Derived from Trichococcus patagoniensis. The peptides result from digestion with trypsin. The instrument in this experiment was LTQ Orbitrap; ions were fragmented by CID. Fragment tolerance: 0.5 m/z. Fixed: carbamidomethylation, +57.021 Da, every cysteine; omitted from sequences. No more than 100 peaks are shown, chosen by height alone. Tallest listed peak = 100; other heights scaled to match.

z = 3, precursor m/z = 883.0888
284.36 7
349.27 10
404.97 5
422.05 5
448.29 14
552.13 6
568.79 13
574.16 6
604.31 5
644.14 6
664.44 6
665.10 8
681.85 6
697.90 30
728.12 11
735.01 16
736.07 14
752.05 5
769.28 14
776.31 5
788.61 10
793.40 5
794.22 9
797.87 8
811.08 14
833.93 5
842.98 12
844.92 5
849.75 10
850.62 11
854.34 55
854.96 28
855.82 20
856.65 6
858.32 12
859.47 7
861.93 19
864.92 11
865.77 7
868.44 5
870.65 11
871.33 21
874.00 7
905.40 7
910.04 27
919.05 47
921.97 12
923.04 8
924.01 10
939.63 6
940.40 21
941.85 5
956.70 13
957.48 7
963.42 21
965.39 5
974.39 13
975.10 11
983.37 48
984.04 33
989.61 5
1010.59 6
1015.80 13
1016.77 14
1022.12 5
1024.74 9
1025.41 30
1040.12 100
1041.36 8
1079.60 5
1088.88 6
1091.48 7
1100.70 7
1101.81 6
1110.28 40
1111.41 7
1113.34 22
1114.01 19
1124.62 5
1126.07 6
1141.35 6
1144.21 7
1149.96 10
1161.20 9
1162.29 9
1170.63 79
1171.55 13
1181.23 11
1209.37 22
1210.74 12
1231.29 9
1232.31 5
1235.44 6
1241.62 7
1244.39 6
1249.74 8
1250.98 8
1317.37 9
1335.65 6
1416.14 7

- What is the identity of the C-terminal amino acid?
  Lysine, written K.

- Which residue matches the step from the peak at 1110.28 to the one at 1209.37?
  A difference of 99.09 is observed; it matches valine (V), residue mass 99.07.

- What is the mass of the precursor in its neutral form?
  (m/z − 1.00728) × 3 = 2646.245 Da.

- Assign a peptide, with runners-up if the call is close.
  CM[Oxidation]NFLEEPTDGKVFIDGTEVTTK (99%)

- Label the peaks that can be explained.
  [(404.97, "b3-NH3"), (422.05, "b3"), (448.29, "y4"), (568.79, "b4"), (665.10, "b5-NH3"), (697.90, "y13^2"), (735.01, "y7"), (769.28, "b13^2"), (811.08, "b6"), (842.98, "b14^2"), (854.34, "y16^2"), (919.05, "y17^2"), (956.70, "b16^2"), (963.42, "y9"), (974.39, "y18-H2O^2"), (983.37, "y18^2"), (1040.12, "y19^2"), (1110.28, "y10"), (1111.41, "y10+i"), (1113.34, "y20^2"), (1149.96, "b20^2"), (1170.63, "y21^2"), (1209.37, "y11")]

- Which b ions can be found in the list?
  b3, b4, b6, b13, b14, b16 and b20.

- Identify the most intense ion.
  m/z 1040.12, ion y19^2, the last 19 residues (LEEPTDGKVFIDGTEVTTK), charge 2+.

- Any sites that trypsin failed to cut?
  1 in total, after K12.